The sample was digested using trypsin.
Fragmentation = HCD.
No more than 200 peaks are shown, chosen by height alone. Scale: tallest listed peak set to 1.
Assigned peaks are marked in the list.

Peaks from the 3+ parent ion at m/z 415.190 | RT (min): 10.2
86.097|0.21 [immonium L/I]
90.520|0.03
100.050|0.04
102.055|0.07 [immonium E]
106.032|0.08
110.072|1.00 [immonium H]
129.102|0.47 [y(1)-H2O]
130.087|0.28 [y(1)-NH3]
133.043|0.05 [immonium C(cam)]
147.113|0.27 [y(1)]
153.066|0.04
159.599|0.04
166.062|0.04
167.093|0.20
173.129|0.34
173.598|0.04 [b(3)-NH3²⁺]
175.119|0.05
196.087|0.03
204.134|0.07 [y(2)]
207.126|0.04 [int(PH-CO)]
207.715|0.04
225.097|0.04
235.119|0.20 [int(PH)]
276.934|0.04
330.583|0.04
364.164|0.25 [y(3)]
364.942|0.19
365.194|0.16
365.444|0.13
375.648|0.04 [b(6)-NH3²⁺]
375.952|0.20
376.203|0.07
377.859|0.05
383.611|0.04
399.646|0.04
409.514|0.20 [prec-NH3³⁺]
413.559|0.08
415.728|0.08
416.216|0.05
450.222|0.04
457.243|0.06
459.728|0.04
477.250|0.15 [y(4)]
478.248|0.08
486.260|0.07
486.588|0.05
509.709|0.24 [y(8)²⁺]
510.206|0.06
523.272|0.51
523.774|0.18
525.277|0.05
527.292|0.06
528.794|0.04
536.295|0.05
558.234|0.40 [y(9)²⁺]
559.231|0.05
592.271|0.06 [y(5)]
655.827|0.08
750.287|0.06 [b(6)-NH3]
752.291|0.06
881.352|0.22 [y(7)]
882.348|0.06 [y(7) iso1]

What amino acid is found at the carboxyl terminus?
The residue is lysine (K).

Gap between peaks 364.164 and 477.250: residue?
Gap of 113.086 observed, consistent with residue mass 113.084 for leucine or isoleucine (L/I).

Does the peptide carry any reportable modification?
Yes, report carbamidomethylation on C5 and carbamidomethylation on C8.

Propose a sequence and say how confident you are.
KPHEC[+57.0215]DLC[+57.0215]GK (almost certain)

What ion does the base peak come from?
m/z 110.072 is labelled immonium H, which refers to the immonium ion of histidine.

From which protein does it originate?
Zinc finger protein 70 (ZNF70, Q9UC06), residues 278 to 287.

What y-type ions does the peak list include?
y1, y2, y3, y4, y5, y7, y8 and y9.

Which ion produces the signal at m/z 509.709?
The signal at m/z 509.709 is annotated y(8)²⁺: the last 8 residues (HECDLCGK), charge 2+.